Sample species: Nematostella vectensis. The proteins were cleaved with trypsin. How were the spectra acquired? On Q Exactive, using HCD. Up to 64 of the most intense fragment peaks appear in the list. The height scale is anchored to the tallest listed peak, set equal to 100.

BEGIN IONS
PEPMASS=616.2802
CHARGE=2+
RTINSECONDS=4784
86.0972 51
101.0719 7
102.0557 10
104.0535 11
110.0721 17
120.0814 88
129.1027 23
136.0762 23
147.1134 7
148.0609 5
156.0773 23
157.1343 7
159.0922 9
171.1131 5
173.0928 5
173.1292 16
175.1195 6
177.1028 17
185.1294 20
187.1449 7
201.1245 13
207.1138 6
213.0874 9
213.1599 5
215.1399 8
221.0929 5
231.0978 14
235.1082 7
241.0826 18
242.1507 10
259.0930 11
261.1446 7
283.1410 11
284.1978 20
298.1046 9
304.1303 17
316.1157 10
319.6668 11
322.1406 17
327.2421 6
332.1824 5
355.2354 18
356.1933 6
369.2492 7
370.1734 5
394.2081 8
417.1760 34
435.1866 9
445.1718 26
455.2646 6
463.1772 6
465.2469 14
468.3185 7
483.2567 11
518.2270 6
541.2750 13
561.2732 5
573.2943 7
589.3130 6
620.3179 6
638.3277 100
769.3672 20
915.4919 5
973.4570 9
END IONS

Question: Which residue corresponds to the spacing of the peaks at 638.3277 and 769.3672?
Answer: Measured gap 131.0395 versus residue mass 131.0405: a match to methionine (M).

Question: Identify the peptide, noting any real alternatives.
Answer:
1. EEGFMPGGASLH (99%)

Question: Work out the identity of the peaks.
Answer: {"imm. L/I": 86.0972, "a1": 102.0557, "imm. M": 104.0535, "imm. H": 110.0721, "imm. F": 120.0814, "y1": 156.0773, "int SL-CO": 173.1292, "int SL": 201.1245, "a2": 231.0978, "b2-H2O": 241.0826, "b2": 259.0930, "int PGGA": 283.1410, "b3-H2O": 298.1046, "b3": 316.1157, "y7^2": 319.6668, "y3": 356.1933, "int PGGAS": 370.1734, "b4-H2O": 445.1718, "int PGGASL": 483.2567, "y6": 541.2750, "y7-H2O": 620.3179, "y7": 638.3277, "y8": 769.3672, "y10": 973.4570}

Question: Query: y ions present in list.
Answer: y1, y3, y6, y7, y8 and y10.

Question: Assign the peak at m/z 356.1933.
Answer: That peak, m/z 356.1933, is y3: the last 3 residues (SLH), charge 1+.

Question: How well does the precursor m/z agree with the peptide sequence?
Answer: Taking 616.2742 as the calculated m/z, the error equals +9.7 ppm.

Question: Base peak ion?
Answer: m/z 638.3277 is due to y7, that is, the last 7 residues (PGGASLH), charge 1+.